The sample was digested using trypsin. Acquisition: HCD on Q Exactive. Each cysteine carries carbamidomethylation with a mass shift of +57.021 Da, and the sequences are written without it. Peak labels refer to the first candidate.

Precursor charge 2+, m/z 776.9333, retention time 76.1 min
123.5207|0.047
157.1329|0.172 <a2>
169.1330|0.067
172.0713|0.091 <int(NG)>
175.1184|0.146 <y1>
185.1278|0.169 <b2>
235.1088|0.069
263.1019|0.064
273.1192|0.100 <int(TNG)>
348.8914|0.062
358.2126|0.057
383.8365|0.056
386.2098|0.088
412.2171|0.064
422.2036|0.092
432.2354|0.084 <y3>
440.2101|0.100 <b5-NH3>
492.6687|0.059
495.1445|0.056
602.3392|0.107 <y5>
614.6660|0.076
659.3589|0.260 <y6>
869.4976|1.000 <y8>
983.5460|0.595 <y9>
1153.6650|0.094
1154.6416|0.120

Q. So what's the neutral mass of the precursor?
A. 1551.852 Da, the result of (m/z minus 1.00728) times 2.

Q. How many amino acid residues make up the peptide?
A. The peptide has 15 residues.

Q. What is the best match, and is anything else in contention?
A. ALTNGLNPLGGIWAR
Match confidence: confident, 99%

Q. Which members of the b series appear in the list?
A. b2.

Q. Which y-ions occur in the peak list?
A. y1, y3, y5, y6, y8 and y9.

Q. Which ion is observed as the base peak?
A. For m/z 869.4976, the assignment is y8: the last 8 residues (PLGGIWAR), charge 1+.